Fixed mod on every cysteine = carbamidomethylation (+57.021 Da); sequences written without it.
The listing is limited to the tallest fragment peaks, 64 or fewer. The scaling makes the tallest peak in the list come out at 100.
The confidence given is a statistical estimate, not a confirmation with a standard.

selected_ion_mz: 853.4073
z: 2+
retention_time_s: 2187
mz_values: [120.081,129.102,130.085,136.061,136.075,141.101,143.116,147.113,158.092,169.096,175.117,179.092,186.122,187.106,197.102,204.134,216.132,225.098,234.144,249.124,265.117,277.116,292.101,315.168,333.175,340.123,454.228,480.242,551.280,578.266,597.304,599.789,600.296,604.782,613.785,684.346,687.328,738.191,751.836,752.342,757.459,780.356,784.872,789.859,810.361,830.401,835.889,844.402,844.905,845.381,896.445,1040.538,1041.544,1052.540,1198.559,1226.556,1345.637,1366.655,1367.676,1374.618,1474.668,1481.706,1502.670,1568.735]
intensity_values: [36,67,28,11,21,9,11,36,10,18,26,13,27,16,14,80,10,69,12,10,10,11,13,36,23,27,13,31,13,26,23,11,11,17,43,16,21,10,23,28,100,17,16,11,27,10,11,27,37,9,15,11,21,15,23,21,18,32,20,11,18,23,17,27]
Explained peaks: 147.113 y1, 204.134 y2, 333.175 y3, 480.242 y4, 551.280 y5, 896.445 y8, 1052.540 y9, 1481.706 y12, 1568.735 y13, 784.872 y13++, 225.098 b2, 340.123 b3, 810.361 b6, 578.266 b9++, 1226.556 b10, 613.785 b10++, 687.328 b11++, 1502.670 b12, 751.836 b12++, 780.356 b13++, 129.102 y1-H2O, 130.085 y1-NH3, 186.122 y2-H2O, 187.106 y2-NH3, 315.168 y3-H2O, 604.782 b10-H2O++, 197.102 a2, 1474.668 a12, 844.402 precursor-H2O++, 249.124 TF internal, 277.116 FE internal, 120.081 F immonium, 752.342 b12++ isotope, 844.905 precursor-H2O++ isotope
Candidate: HSDWQRPTFAFEGK
P(correct): 0.99
PTMs: none | Matched intensity: 64% | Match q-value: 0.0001 | Protein: Ribonuclease E (rne, P21513) | Measured neutral mass: 1704.800 Da

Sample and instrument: The sample originates from Escherichia coli. The enzyme used for digestion was trypsin. The spectra come from Q Exactive, and fragmentation was by HCD.